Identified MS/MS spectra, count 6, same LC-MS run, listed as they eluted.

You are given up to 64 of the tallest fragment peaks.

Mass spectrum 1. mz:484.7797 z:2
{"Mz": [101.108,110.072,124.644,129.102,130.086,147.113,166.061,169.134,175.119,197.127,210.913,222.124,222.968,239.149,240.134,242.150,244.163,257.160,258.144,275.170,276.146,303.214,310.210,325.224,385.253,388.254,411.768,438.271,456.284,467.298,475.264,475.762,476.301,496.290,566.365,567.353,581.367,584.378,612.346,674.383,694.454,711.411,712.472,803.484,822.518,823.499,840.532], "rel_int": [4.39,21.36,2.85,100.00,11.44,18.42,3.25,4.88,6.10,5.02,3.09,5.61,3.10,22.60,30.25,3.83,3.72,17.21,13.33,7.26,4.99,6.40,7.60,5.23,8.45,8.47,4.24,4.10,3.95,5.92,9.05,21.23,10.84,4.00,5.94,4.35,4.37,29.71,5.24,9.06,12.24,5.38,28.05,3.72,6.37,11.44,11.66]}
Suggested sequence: EKVSHLQK
Assignment confidence: 99%
PTMs: none; Precursor error: -0.2 ppm; Share of listed intensity explained: 43%; Organism: Mus musculus
Assigned peaks: immonium K 101.11, immonium H 110.07, y1-H2O 129.10, y1-NH3 130.09, y1 147.11, b2-H2O 240.13, b2 258.14, y2 275.17, y3 388.25, y5 612.35, y6 711.41
Likely co-fragmented peptide: KQKPVLQK, charge 2, m/z 484.82; its peaks: b2 257.16, b3 385.25, y5 584.38, y6 712.47, b7 822.52, y7 840.53

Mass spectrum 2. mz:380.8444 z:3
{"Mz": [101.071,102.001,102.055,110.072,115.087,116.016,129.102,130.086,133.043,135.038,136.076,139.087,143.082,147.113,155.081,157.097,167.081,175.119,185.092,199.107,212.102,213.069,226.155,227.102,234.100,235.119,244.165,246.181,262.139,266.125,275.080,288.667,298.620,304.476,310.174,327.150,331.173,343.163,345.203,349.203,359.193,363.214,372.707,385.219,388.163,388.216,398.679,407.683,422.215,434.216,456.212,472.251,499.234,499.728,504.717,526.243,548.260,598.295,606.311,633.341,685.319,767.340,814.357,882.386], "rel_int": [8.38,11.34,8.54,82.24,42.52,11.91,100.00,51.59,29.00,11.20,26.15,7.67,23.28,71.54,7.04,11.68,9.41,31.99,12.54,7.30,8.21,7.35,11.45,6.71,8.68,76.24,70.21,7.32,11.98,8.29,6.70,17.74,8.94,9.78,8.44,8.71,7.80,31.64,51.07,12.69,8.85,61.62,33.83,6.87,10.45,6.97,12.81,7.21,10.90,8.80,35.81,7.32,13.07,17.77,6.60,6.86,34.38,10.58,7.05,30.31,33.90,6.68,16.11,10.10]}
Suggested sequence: AASPEHNC(cam)VR
Assignment confidence: 99%
PTMs: carbamidomethylation on C8; Precursor error: -2.5 ppm; Share of listed intensity explained: 33%; Organism: Mus musculus
Assigned peaks: immonium E 102.06, immonium H 110.07, a2 115.09, immonium C(cam) 133.04, b2 143.08, y1 175.12, b3-H2O 212.10, y4-NH3^2+ 266.13, y7^3+ 304.48, y5^2+ 343.16, y6-H2O^2+ 398.68, y6^2+ 407.68, y3 434.22, b5 456.21, y8^2+ 499.73, y9-H2O^2+ 526.24, y4 548.26, y5 685.32, y6 814.36

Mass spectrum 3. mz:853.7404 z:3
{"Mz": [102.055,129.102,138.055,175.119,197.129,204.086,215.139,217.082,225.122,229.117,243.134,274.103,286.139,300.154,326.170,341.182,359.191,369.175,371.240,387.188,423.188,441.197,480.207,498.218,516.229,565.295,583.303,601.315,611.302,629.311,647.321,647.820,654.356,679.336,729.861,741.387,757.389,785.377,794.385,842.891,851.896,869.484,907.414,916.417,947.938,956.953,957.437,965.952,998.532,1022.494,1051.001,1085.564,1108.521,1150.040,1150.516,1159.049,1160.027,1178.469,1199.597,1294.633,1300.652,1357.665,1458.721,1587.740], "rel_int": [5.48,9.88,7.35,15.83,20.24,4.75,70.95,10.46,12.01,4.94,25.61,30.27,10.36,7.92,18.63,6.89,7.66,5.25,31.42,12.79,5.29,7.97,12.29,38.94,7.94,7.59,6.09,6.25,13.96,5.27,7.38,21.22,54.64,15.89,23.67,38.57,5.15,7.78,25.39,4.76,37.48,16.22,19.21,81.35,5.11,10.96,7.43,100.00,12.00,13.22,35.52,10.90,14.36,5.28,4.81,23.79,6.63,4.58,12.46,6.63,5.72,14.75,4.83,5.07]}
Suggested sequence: ELTDGLVEDETGTNSEKSPGEPVR
Assignment confidence: 99%
PTMs: none; Precursor error: +0.4 ppm; Share of listed intensity explained: 87%; Organism: Mus musculus
Assigned peaks: a1 102.06, y1 175.12, internal PV 197.13, a2 215.14, internal TD 217.08, b2-H2O 225.12, internal VE 229.12, b2 243.13, internal TDG 274.10, internal DGL 286.14, b3-H2O 326.17, y3 371.24, internal LTDG 387.19, b4-H2O 441.20, b5-H2O 498.22, b5 516.23, a6 601.32, b6-H2O 611.30, b6 629.31, y6 654.36, y13^2+ 679.34, y14^2+ 729.86, y7 741.39, y15-H2O^2+ 785.38, y15^2+ 794.39, y16-H2O^2+ 842.89, y16^2+ 851.90, y8 869.48, y17-H2O^2+ 907.41, y17^2+ 916.42, y18-H2O^2+ 956.95, y18-NH3^2+ 957.44, y18^2+ 965.95, y9 998.53, y19^2+ 1022.49, y20^2+ 1051.00, y10 1085.56, y21^2+ 1108.52, y22-H2O^2+ 1150.04, y22-NH3^2+ 1150.52, y22^2+ 1159.05, y11 1199.60, y12 1300.65, y13 1357.67, y14 1458.72

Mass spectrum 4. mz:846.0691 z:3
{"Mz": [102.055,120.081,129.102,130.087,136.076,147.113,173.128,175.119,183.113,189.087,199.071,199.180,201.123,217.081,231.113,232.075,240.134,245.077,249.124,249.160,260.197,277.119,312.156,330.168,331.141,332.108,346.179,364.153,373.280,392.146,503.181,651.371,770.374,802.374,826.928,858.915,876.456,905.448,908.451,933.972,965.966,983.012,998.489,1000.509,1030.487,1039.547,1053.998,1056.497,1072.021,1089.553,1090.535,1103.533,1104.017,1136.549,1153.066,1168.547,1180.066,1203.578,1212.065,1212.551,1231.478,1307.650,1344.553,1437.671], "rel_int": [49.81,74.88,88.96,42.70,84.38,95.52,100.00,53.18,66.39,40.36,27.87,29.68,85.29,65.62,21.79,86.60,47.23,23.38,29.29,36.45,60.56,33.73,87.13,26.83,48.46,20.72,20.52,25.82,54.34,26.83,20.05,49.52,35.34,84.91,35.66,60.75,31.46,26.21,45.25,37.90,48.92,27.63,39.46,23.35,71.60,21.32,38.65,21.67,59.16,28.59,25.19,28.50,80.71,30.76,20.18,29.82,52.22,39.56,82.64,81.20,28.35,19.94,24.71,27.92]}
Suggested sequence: ISEFEDVIGQRM(ox)DFSDYDLLK
Assignment confidence: 99%
PTMs: oxidation on M12; Precursor error: +0.6 ppm; Share of listed intensity explained: 70%; Organism: Mus musculus
Assigned peaks: immonium E 102.06, immonium F 120.08, y1-H2O 129.10, y1-NH3 130.09, immonium Y 136.08, y1 147.11, a2 173.13, b2-H2O 183.11, internal SE-CO 189.09, internal SE-H2O 199.07, b2 201.12, internal SE 217.08, internal ED 245.08, internal EF-CO 249.12, y2 260.20, internal EF 277.12, b3-H2O 312.16, b3 330.17, internal SEF 364.15, y3 373.28, internal FED 392.15, y5 651.37, y13-CH4SO^2+ 770.37, y13^2+ 802.37, y14^2+ 858.92, y15-CH4SO^2+ 876.46, y15^2+ 908.45, y16-CH4SO^2+ 933.97, y16^2+ 965.97, y17-CH4SO^2+ 998.49, y8 1000.51, y17^2+ 1030.49, y18-CH4SO^2+ 1072.02, y18^2+ 1104.02, y19-CH4SO^2+ 1136.55, y19^2+ 1168.55, y20-CH4SO^2+ 1180.07, y20^2+ 1212.07

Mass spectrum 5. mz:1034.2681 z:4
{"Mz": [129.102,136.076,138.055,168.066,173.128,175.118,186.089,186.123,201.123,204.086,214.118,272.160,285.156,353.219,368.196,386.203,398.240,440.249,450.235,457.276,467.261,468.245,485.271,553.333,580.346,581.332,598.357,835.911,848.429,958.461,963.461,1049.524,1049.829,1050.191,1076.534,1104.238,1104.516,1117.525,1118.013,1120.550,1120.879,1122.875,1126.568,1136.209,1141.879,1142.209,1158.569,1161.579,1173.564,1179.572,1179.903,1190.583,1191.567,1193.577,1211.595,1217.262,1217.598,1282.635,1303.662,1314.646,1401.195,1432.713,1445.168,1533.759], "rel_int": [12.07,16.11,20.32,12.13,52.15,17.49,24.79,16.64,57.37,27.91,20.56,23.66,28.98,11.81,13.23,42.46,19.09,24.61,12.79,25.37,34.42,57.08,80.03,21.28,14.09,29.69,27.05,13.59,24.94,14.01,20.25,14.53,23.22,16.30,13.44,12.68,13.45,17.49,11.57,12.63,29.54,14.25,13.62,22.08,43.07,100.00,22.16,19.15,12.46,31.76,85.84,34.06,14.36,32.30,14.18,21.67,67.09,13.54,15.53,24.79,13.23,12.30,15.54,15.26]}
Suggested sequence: SLANVILGGYGTTSTAGGKPMEISGTHTEINLDNAVEM(ox)IR
Assignment confidence: 99%
PTMs: oxidation on M38; Precursor error: +0.6 ppm; Share of listed intensity explained: 75%; Organism: Mus musculus
Assigned peaks: immonium Y 136.08, a2 173.13, y1 175.12, internal AN 186.09, internal GK 186.12, b2 201.12, internal NV 214.12, b3 272.16, internal ANV 285.16, b4-H2O 368.20, b4 386.20, internal LANV 398.24, a5 457.28, b5-H2O 467.26, b5-NH3 468.25, b5 485.27, b6-H2O 580.35, b6-NH3 581.33, b6 598.36, y14^2+ 835.91, y7 848.43, y17^2+ 958.46, y8 963.46, y9 1076.53, y32^3+ 1122.88, y33^3+ 1141.88, y33^3+ M+1 1142.21, y21-CH4SO^2+ 1161.58, y10-NH3 1173.56, y34^3+ 1179.57, y34^3+ M+1 1179.90, y10 1190.58, y21^2+ 1193.58, y35^3+ 1217.26, y35^3+ M+1 1217.60, y24-CH4SO^2+ 1282.64, y11 1303.66, y24^2+ 1314.65, y12 1432.71, y13 1533.76

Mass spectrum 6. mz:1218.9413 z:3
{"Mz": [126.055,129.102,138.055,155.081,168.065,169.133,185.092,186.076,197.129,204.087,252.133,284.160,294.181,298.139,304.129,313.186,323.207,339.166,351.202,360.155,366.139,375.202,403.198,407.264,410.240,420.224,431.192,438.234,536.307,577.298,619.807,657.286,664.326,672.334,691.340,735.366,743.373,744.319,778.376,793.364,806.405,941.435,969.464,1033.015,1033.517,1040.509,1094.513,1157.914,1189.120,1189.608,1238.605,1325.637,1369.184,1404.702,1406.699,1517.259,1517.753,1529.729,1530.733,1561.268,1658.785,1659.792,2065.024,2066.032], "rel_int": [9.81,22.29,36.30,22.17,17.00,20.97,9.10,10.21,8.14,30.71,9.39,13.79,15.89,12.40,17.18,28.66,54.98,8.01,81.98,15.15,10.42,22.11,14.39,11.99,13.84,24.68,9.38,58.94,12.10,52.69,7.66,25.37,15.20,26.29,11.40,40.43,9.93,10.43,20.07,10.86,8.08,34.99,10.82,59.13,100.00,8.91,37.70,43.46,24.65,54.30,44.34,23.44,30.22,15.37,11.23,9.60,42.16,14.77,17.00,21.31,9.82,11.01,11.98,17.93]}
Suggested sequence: (ac)-AAPGPVSPEAPFDPSKPPVIEGFSPTVYSNPEGFK
Assignment confidence: 85%
Other contenders: none of these 15%
PTMs: acetylation on the N-terminus; Precursor error: +2.5 ppm; Share of listed intensity explained: 57%; Organism: Mus musculus
Assigned peaks: y1-H2O 129.10, b2 185.09, internal PGP 252.13, internal PVS 284.16, y2 294.18, internal PEA 298.14, internal PSK 313.19, internal KPP 323.21, b4 339.17, y3 351.20, internal PFD 360.16, internal PPVI 407.26, internal PSKP 410.24, internal APFD 431.19, internal PGPVS 438.23, internal PPVIE 536.31, y5 577.30, y11^2+ 619.81, internal PEAPFD 657.29, internal PFDPSK 672.33, y6 691.34, y7 778.38, y8 941.44, y19^2+ 1033.02, y19^2+ M+1 1033.52, y9 1040.51, y11 1238.61, y12 1325.64, y28^2+ 1517.26, y14 1529.73, y14 M+1 1530.73, y19 2065.02, y19 M+1 2066.03

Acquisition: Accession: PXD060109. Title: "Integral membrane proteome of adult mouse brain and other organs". Material from Mus musculus was analysed. Label-free quantitative proteomics of integral membrane fractions from brain and other organs of adult wild-type mice, used to compare the abundance of calcium transport systems (PMCA, NCX, SERCA) across tissues. There is one run per tissue. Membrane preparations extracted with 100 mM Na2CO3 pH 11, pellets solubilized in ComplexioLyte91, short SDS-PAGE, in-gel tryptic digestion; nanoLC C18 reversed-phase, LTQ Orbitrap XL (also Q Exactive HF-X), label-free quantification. Sample conditions: genotype: wild type; material: kidney; extract: integral membrane fraction (carbonate-extracted); time: adult. The protease here was trypsin.